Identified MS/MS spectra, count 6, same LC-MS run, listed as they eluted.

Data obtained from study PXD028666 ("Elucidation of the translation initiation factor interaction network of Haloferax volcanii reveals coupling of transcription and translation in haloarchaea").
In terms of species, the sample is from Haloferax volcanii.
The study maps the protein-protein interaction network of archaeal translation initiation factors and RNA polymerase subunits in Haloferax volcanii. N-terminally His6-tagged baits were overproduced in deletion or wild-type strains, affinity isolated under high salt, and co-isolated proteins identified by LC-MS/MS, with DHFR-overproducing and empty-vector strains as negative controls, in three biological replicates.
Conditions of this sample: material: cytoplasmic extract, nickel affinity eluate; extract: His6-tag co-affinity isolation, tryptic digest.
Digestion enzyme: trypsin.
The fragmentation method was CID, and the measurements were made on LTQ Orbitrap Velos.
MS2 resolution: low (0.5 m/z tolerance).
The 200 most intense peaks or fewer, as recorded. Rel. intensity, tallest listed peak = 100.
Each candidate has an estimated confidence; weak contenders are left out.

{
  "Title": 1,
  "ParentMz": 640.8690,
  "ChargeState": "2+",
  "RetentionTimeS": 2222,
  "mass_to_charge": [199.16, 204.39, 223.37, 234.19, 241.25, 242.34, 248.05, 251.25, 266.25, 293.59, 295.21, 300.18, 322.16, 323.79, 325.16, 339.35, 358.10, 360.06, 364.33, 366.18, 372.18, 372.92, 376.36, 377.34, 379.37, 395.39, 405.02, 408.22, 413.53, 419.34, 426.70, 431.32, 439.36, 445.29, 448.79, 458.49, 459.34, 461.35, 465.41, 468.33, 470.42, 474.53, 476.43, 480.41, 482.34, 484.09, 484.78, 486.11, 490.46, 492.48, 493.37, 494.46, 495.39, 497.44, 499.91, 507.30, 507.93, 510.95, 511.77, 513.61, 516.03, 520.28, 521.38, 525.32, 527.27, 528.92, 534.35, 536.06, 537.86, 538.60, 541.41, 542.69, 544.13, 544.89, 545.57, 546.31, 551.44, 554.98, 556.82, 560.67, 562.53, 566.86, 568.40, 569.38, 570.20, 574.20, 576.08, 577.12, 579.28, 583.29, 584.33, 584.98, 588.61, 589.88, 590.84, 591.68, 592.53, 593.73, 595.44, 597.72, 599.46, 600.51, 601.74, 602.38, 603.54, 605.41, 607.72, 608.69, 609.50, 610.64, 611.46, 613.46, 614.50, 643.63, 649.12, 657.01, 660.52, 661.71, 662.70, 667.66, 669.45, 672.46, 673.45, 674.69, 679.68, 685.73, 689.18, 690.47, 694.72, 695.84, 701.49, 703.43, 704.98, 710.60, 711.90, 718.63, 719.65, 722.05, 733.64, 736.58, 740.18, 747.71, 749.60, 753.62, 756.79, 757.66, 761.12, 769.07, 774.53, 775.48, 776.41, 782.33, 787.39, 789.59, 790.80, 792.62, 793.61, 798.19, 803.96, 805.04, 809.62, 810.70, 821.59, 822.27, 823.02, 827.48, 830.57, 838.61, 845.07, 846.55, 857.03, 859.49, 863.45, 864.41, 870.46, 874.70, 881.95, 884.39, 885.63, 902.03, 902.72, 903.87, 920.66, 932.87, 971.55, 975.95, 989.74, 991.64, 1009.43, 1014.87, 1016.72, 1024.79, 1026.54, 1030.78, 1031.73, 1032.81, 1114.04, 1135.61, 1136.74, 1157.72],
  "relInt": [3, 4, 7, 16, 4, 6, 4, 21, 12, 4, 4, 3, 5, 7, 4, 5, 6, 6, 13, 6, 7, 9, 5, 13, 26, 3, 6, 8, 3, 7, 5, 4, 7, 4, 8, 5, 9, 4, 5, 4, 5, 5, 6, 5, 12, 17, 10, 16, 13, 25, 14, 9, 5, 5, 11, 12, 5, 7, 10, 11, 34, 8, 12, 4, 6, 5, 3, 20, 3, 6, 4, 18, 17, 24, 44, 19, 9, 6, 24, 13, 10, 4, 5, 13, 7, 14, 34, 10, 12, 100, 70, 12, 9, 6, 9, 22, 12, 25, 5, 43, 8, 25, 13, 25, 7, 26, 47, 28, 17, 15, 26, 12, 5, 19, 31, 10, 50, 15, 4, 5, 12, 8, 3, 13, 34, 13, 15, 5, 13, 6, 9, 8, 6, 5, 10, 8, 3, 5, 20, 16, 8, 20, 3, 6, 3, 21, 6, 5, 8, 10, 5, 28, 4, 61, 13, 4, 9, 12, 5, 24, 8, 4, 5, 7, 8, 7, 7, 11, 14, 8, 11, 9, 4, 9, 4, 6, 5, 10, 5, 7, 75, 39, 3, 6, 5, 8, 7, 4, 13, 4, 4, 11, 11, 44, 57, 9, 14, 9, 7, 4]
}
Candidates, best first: {"IHKLEDSGIIR": "99%"}
Explained intensity: 19%; Cleavages seen: 6 of 10
Assigned peaks: 223.37 [a2], 251.25 [b2], 379.37 [b3], 458.49 [y4], 474.53 [b4-H2O], 492.48 [b4], 516.03 [y9++], 545.57 [y5], 660.52 [y6], 661.71 [y6 13C], 718.63 [b6-H2O], 719.65 [b6-H2O 13C], 736.58 [b6], 789.59 [y7], 902.72 [y8], 903.87 [y8 13C], 1030.78 [y9]

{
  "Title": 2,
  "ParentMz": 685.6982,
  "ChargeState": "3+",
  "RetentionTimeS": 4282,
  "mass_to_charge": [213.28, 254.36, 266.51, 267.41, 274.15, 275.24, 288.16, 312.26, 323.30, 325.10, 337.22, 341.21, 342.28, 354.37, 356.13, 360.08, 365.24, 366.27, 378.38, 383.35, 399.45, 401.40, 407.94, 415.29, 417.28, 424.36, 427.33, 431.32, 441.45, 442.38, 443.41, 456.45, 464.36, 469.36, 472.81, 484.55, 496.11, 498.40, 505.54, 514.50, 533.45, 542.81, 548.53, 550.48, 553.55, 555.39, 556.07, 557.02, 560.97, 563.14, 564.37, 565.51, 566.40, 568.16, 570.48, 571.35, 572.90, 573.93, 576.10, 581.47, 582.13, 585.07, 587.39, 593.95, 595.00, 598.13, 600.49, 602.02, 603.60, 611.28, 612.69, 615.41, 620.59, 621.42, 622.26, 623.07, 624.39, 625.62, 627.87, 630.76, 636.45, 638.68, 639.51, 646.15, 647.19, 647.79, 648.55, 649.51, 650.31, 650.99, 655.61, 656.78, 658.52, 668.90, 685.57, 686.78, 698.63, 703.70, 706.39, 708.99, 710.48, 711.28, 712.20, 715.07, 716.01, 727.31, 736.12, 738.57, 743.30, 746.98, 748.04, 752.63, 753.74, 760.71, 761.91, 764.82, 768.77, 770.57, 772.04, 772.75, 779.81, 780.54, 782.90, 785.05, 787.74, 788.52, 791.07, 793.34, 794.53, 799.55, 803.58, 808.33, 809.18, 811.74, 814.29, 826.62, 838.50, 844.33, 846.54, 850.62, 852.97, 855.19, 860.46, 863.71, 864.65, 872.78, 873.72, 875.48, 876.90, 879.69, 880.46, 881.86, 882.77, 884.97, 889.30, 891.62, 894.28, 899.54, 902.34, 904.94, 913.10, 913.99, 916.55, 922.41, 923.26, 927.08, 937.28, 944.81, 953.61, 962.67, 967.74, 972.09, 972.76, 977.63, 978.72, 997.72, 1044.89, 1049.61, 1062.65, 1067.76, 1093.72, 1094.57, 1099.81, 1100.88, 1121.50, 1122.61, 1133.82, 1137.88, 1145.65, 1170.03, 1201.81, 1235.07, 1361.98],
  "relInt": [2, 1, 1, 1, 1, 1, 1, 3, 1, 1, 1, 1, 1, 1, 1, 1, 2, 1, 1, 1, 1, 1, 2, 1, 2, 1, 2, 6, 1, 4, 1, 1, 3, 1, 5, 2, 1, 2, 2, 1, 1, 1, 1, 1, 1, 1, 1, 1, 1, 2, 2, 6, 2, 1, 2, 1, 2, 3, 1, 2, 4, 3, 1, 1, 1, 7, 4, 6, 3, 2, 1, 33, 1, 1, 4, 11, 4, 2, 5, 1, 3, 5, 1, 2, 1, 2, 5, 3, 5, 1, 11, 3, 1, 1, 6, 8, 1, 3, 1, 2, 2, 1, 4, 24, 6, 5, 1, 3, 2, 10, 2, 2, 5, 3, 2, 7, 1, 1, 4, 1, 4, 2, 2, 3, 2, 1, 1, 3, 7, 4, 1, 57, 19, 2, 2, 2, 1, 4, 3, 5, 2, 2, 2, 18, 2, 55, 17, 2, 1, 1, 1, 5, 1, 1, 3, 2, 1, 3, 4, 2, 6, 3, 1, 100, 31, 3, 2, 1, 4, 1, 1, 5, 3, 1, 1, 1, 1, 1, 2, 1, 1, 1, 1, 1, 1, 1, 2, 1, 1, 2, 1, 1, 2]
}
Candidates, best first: {"LVVEGEAIDADEVERRVR": "99%"}
Explained intensity: 40%; Cleavages seen: 7 of 17
Assigned peaks: 312.26 [b3], 498.40 [b5], 615.41 [y16+++], 623.07 [y10++], 715.07 [y12++], 808.33 [y14++], 863.71 [y15-H2O++], 872.78 [y15++], 891.62 [b16++], 922.41 [y16++]

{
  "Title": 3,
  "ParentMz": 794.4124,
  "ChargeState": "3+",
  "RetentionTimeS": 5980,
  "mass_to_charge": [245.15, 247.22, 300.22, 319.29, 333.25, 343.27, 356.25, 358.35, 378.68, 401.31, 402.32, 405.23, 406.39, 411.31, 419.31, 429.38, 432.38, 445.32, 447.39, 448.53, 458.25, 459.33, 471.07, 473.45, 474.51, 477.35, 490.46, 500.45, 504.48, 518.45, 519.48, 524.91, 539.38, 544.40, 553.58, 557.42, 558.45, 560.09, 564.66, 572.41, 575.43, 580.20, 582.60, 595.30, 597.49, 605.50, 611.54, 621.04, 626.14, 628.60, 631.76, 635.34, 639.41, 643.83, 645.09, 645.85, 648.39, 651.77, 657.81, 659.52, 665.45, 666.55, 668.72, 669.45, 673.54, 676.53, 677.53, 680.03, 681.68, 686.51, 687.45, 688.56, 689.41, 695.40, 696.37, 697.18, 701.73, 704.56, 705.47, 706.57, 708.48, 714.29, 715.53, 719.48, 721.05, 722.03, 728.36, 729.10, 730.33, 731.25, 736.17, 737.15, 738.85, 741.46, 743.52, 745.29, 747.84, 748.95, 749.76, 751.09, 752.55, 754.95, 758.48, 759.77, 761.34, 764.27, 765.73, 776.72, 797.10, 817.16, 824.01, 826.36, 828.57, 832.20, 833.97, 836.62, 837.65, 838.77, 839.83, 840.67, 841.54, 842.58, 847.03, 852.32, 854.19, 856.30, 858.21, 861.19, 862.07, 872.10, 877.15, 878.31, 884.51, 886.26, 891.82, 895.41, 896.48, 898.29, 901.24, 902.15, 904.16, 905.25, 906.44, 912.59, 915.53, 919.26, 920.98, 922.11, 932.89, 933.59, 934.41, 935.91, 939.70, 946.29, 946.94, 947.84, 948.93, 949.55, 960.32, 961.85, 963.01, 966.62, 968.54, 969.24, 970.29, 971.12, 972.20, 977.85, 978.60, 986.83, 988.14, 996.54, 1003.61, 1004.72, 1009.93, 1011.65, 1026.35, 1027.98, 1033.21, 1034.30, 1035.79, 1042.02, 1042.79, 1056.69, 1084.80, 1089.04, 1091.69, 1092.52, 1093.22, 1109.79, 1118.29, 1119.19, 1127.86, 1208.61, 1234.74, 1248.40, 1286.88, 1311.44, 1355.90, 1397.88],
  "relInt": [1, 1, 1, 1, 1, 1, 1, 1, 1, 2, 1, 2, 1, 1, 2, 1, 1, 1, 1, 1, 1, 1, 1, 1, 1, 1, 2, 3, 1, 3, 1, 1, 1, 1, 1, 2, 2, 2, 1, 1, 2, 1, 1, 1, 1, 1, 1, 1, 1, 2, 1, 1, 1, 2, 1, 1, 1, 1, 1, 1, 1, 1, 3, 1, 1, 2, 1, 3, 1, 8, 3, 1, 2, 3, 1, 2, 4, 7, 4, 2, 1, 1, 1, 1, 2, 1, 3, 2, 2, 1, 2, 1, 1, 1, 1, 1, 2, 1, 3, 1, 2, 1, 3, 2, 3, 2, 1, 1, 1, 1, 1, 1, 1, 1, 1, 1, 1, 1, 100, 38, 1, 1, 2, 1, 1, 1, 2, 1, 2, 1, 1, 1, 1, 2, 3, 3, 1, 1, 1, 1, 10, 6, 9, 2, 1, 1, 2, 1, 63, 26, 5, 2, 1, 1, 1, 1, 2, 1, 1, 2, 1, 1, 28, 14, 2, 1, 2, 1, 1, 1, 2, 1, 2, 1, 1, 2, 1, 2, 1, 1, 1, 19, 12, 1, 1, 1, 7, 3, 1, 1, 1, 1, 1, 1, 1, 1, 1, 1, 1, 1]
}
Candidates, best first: {"TVVFAGEPPAEFAEVHGVVQAAR": "90%"}
Explained intensity: 37%; Cleavages seen: 5 of 22
Assigned peaks: 518.45 [b5], 519.48 [b5 13C], 704.56 [b7], 705.47 [b7 13C], 839.83 [y16++], 904.16 [y17++], 932.89 [y18++], 969.24 [b19++], 1042.02 [y20++]

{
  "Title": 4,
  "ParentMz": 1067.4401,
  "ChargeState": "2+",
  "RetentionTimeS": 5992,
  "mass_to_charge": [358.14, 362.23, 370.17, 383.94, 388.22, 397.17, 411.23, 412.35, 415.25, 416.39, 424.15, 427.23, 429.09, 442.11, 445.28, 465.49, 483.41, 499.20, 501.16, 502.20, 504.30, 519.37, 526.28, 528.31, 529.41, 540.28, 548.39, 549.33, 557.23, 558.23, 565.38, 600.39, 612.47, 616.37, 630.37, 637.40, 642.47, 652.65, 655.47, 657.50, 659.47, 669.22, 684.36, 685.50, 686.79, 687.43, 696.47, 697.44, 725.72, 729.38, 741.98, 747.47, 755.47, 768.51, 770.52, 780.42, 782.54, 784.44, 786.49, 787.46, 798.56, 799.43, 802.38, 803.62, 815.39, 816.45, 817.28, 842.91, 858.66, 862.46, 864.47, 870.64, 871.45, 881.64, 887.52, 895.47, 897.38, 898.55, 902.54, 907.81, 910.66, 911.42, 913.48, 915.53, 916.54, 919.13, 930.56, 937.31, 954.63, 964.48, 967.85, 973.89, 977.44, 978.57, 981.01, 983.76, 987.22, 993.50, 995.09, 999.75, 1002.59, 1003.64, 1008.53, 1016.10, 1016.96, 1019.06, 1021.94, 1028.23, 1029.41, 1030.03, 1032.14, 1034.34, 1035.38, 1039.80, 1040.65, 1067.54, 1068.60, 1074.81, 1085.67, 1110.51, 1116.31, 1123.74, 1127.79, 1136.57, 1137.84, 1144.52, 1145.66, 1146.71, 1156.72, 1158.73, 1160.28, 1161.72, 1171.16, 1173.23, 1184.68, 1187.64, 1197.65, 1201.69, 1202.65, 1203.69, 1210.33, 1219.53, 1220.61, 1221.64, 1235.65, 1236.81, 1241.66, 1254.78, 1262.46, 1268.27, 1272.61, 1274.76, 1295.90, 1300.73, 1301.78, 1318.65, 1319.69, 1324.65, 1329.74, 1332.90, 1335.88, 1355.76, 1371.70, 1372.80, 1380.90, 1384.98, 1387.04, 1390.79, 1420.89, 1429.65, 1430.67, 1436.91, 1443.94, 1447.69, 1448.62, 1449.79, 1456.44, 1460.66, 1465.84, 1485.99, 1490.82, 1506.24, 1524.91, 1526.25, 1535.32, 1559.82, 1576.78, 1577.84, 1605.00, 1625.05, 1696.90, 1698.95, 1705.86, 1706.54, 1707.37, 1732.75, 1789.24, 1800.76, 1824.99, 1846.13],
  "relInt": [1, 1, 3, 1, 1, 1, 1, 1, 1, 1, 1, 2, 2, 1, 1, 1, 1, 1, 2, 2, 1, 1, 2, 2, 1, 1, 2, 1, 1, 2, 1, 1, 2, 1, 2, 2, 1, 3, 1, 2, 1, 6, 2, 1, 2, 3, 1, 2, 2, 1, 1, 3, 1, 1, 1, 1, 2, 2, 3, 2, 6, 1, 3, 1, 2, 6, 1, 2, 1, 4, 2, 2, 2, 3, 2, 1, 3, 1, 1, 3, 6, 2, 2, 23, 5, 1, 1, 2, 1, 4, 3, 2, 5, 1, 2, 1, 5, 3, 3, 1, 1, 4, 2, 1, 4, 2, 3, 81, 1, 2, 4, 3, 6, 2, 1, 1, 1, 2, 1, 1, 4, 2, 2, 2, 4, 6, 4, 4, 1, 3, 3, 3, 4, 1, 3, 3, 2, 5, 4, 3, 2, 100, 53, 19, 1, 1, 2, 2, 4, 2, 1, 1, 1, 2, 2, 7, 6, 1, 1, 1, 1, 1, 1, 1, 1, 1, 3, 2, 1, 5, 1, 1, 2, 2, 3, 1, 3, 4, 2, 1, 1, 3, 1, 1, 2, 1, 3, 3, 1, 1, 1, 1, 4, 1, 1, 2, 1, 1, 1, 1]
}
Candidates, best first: {"EWLEEEVPEMDHDGQFSG": "90%"}
Explained intensity: 37%; Cleavages seen: 8 of 17
Assigned peaks: 687.43 [b5], 747.47 [y7], 798.56 [b6-H2O], 799.43 [b6-H2O 13C], 816.45 [b6], 817.28 [b6 13C], 862.46 [y8], 887.52 [a7], 897.38 [b7-H2O], 898.55 [b7-H2O 13C], 915.53 [b7], 916.54 [b7 13C], 993.50 [y9], 1201.69 [y11-H2O], 1219.53 [y11], 1220.61 [y11 13C], 1318.65 [y12], 1319.69 [y12 13C], 1429.65 [y13-H2O], 1430.67 [y13-H2O 13C], 1576.78 [y14], 1577.84 [y14 13C], 1705.86 [y15]

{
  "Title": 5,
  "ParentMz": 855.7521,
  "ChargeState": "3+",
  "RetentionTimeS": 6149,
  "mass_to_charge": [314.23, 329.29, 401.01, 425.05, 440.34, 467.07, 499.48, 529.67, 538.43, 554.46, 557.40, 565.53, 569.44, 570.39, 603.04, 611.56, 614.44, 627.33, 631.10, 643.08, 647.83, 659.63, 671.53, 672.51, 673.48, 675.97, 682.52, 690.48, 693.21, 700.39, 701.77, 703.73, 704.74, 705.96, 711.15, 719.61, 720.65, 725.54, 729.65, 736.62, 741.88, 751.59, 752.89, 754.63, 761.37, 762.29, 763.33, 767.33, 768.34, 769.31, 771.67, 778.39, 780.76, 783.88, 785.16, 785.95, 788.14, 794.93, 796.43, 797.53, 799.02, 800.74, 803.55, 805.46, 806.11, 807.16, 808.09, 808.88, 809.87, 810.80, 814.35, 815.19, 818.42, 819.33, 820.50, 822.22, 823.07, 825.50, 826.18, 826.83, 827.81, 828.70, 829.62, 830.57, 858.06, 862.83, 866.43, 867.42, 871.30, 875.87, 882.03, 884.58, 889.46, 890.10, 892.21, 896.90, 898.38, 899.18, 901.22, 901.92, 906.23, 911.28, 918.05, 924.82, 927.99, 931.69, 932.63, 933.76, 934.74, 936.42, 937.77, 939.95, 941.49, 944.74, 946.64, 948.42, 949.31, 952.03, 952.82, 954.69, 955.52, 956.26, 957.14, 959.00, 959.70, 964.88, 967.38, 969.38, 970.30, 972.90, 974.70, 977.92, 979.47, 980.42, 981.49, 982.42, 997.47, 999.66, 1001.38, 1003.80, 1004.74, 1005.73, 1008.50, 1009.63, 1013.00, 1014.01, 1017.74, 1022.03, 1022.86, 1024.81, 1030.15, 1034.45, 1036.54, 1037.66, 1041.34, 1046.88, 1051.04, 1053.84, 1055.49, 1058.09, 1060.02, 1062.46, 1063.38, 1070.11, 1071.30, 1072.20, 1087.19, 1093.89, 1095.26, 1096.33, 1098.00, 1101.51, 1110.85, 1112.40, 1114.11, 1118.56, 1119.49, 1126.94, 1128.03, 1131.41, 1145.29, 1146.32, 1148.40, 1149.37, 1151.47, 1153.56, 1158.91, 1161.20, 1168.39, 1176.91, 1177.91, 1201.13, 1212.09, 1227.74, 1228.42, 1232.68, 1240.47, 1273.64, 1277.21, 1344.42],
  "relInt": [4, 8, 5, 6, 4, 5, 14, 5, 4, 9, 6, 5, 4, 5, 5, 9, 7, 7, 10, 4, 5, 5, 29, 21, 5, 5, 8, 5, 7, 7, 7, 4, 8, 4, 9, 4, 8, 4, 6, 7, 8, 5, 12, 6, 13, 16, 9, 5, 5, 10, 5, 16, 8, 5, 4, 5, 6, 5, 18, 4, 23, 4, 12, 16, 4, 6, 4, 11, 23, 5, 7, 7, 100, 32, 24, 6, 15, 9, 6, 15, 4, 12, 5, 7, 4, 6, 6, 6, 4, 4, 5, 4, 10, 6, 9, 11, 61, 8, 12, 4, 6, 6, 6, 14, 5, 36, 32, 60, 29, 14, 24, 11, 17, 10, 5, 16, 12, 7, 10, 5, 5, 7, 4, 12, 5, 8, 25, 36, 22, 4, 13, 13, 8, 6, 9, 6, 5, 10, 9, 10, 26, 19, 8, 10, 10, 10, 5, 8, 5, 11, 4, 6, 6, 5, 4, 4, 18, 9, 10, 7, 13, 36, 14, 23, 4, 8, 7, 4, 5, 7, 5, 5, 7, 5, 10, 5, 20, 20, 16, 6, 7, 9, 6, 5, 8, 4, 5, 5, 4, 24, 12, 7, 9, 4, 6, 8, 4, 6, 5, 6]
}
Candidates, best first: {"ITVEDAAAADRM[Oxidation]FNILM[Oxidation]GDAVGPR": "99%"}
Explained intensity: 25%; Cleavages seen: 13 of 23
Assigned peaks: 329.29 [y3], 499.48 [y5], 614.44 [y6], 631.10 [b12++], 671.53 [y7], 818.42 [y8], 819.33 [y8 13C], 898.38 [y16++], 931.69 [y9], 933.76 [y17++], 948.42 [b17++], 969.38 [y18++], 1004.74 [y19++], 1062.46 [y20++], 1119.49 [b21++], 1126.94 [y21++]

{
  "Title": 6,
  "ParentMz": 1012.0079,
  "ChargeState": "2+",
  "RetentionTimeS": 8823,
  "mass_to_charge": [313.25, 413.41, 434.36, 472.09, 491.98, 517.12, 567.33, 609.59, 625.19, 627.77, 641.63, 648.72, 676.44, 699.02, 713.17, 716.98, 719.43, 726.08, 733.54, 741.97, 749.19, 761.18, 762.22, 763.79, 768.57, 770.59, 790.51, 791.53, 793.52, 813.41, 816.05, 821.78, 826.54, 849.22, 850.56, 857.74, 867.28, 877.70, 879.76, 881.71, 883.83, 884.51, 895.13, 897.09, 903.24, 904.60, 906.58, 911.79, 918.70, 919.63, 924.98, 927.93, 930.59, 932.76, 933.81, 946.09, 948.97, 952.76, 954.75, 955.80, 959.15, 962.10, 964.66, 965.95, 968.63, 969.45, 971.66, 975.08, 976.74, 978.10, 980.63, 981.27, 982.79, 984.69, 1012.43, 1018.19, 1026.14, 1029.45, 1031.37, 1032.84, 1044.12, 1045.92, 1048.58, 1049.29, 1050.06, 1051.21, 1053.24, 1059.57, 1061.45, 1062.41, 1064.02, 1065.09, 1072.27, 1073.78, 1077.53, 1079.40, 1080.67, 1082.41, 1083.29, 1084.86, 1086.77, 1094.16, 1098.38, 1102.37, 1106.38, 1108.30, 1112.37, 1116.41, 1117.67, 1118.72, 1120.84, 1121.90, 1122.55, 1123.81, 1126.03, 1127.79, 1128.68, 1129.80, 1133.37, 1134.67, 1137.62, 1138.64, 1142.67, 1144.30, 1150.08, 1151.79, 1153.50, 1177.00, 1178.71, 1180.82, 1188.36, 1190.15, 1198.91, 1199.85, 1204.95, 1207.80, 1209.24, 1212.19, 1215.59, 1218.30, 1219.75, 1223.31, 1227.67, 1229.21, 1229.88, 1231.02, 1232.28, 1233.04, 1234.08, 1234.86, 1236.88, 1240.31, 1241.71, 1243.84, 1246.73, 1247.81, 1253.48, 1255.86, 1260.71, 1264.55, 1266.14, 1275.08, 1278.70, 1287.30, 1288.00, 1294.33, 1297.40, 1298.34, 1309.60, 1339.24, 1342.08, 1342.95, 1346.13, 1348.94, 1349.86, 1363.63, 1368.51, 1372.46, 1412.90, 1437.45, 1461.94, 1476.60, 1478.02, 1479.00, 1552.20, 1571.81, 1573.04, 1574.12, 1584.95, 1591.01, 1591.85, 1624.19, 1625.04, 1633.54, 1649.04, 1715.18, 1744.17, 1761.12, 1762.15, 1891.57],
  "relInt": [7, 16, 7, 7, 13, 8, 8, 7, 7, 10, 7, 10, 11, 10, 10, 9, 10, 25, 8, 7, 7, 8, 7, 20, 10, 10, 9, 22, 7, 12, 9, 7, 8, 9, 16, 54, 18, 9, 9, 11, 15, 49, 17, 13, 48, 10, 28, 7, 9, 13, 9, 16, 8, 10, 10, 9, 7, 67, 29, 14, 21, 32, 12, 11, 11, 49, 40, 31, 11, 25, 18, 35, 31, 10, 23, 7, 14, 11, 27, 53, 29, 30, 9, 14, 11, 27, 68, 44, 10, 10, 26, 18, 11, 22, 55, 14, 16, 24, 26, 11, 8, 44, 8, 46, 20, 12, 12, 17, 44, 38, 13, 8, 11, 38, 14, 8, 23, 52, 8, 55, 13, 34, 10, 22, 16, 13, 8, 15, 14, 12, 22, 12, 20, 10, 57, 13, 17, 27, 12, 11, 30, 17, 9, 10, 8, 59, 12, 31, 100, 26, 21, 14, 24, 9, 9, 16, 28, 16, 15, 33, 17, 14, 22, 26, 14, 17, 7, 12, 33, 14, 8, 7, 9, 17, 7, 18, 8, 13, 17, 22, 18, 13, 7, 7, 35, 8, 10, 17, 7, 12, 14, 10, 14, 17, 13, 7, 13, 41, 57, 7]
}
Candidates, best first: {"ALQSYTLETLLDELGIED": "90%"}
Explained intensity: 7%; Cleavages seen: 9 of 17
Assigned peaks: 313.25 [b3], 790.51 [y7], 906.58 [b8], 1117.67 [y10], 1118.72 [y10 13C], 1120.84 [b10], 1121.90 [b10 13C], 1246.73 [y11], 1348.94 [b12], 1349.86 [b12 13C], 1478.02 [b13], 1479.00 [b13 13C], 1591.01 [b14], 1761.12 [b16]